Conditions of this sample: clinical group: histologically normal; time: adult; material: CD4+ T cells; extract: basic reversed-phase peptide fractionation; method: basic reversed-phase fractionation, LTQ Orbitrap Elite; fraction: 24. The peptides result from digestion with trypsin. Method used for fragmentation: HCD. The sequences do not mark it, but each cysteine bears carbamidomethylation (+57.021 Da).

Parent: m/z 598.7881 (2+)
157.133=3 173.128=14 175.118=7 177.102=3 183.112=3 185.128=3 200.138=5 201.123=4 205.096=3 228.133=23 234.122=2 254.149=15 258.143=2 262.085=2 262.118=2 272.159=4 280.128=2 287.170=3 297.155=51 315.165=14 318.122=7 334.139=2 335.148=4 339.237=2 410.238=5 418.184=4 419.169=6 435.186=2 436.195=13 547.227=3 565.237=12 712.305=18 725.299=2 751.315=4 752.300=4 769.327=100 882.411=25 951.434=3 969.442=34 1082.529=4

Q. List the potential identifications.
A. (+43.01)-ALSIGFETCR, confident

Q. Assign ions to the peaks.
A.
ion	m/z
int(LS-28)	173.128
y1	175.118
int(GF-28)	177.102
int(LS-18)	183.112
a2	200.138
int(LS)	201.123
int(GF)	205.096
b2	228.133
int(SIG)	258.143
int(TC)	262.085
a3	287.170
b3-18	297.155
b3	315.165
y2-17	318.122
int(GFE)	334.139
y2	335.148
b4-18	410.238
y3-18	418.184
y3-17	419.169
int(GFET)	435.186
y3	436.195
y4-18	547.227
y4	565.237
y5	712.305
y6-18	751.315
y6-17	752.300
y6	769.327
y7	882.411
y8-18	951.434
y8	969.442
y9	1082.529

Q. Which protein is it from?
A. CD44 antigen (CD44, P16070), residues 69 to 78.

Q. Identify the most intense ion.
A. m/z 769.327 is assigned as y6, that is, the last 6 residues (GFETCR), charge 1+.

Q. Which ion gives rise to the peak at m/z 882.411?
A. Peak at m/z 882.411, assigned y7: the last 7 residues (IGFETCR), charge 1+.